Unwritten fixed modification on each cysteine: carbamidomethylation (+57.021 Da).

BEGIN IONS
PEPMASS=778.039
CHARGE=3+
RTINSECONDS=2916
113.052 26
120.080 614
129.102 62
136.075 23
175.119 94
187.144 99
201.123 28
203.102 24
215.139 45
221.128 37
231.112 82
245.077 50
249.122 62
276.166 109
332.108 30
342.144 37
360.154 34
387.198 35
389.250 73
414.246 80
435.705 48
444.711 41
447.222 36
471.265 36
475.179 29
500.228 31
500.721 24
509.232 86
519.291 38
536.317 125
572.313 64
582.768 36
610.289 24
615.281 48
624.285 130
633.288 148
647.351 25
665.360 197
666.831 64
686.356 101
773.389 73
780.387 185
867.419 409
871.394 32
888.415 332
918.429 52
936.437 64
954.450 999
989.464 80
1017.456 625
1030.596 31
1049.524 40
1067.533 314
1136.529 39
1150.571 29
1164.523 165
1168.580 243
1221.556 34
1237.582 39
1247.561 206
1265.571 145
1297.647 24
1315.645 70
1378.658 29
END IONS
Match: RGTVGTNSDEFTLSSDEFITR [secure]
PTMs: none; Matched intensity: 93%; Bond coverage: 17 of 20; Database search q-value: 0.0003
Fragment ions:
| m/z | ion |
|---|---|
| 120.080 | F immonium |
| 175.119 | y(1) |
| 187.144 | TL-CO internal |
| 201.123 | TV internal |
| 215.139 | TL internal |
| 221.128 | FT-CO internal |
| 231.112 | FT-H2O internal |
| 245.077 | DE internal |
| 249.122 | FT internal |
| 276.166 | y(2) |
| 332.108 | SDE internal |
| 360.154 | GTNS internal |
| 387.198 | b(8)++ |
| 389.250 | y(3) |
| 414.246 | b(4) |
| 435.705 | b(9)-H2O++ |
| 444.711 | b(9)++ |
| 471.265 | b(5) |
| 500.228 | b(10)-H2O++ |
| 500.721 | b(10)-NH3++ |
| 509.232 | b(10)++ |
| 519.291 | y(4)-NH3 |
| 536.317 | y(4) |
| 572.313 | b(6) |
| 582.768 | b(11)++ |
| 624.285 | b(12)-H2O++ |
| 633.288 | b(12)++ |
| 647.351 | y(5)-H2O |
| 665.360 | y(5) |
| 686.356 | b(7) |
| 773.389 | b(8) |
| 780.387 | y(6) |
| 867.419 | y(7) |
| 871.394 | b(9)-NH3 |
| 888.415 | b(9) |
| 936.437 | y(8)-H2O |
| 954.450 | y(8) |
| 989.464 | a(10) |
| 1017.456 | b(10) |
| 1049.524 | y(9)-H2O |
| 1067.533 | y(9) |
| 1136.529 | a(11) |
| 1150.571 | y(10)-H2O |
| 1164.523 | b(11) |
| 1168.580 | y(10) |
| 1237.582 | a(12) |
| 1247.561 | b(12)-H2O |
| 1265.571 | b(12) |
| 1297.647 | y(11)-H2O |
| 1315.645 | y(11) |
| 1378.658 | b(13) |

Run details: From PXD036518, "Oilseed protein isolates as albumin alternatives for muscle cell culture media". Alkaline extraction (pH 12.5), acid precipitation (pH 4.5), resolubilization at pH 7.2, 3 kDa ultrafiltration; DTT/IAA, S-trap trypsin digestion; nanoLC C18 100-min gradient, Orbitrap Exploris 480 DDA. Sample conditions: organism: Brassica napus; material: rapeseed protein isolate; extract: alkaline extraction, acid precipitation, soluble at pH 7.2, ultrafiltration 3 kDa. Digestion: trypsin. Mass spectrometer Orbitrap Exploris 480, fragmentation HCD.